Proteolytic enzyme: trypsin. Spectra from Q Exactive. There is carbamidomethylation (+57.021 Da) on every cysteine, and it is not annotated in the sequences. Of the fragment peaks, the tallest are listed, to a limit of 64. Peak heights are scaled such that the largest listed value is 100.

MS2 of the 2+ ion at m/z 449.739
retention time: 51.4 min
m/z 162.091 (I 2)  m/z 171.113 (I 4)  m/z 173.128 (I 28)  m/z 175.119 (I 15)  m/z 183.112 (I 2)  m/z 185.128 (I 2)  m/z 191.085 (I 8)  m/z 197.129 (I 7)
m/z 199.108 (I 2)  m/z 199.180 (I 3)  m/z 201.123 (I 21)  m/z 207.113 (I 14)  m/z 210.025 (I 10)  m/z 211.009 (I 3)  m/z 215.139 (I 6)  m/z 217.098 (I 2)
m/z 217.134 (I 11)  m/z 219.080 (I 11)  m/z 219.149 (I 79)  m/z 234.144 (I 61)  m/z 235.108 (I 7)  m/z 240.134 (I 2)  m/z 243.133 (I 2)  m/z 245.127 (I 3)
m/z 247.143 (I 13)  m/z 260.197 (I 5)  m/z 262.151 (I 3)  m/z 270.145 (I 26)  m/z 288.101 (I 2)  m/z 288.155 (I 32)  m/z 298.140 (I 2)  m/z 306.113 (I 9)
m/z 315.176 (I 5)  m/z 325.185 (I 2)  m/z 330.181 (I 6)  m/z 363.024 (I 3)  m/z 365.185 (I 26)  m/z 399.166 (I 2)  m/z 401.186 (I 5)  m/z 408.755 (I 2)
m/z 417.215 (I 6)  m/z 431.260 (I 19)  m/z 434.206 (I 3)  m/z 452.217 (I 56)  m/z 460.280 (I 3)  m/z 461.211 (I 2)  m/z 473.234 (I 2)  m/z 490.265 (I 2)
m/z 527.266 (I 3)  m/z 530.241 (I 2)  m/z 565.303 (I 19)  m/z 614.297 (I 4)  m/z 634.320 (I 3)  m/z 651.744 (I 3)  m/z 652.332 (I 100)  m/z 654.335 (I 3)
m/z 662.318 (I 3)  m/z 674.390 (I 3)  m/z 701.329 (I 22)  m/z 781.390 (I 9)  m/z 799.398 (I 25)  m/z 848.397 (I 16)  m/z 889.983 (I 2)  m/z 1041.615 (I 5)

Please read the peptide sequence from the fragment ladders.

From precursor m/z 449.739 and charge 2+, the neutral mass comes to 897.463 Da.

y ions read from the C-terminal end; the starting point is water plus a proton (19.018):
y2 234.144: +215.126 = a gap that may be K + S (this step gives no order)
y3 365.185: +131.041 = M
y4 452.217: +87.032 = S
y5 565.303: +113.086 = L/I
y6 652.332: +87.029 = S
y7 799.398: +147.066 = F
From the end of the y ladder to the whole peptide (MH+): 99.07 = V

The steps fix VFSLSM<215.126>, where a mass stands for residues that they leave open. Any L could be I.

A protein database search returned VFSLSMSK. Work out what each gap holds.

The gap of 215.126 is SK, calculated 215.127.
Its calculated mass is 897.463 Da, and the precursor gives 897.463.

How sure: 0.99
Peaks accounted for: 652.332 is y6, 219.149 is a2, 234.144 is y2, 452.217 is y4, 288.155 is internal SLS, 173.128 is internal SL-28, 365.185 is y3, 270.145 is internal SLS-18, 799.398 is y7, 201.123 is internal SL, 565.303 is y5, 207.113 is internal FS-28, 247.143 is b2, 219.080 is internal SM, 781.390 is y7-18, 306.113 is internal SMS, 191.085 is internal SM-28, 235.108 is internal FS, 634.320 is y6-18, 434.206 is y4-18, 288.101 is internal SMS-18, 183.112 is internal SL-18, 217.098 is internal FS-18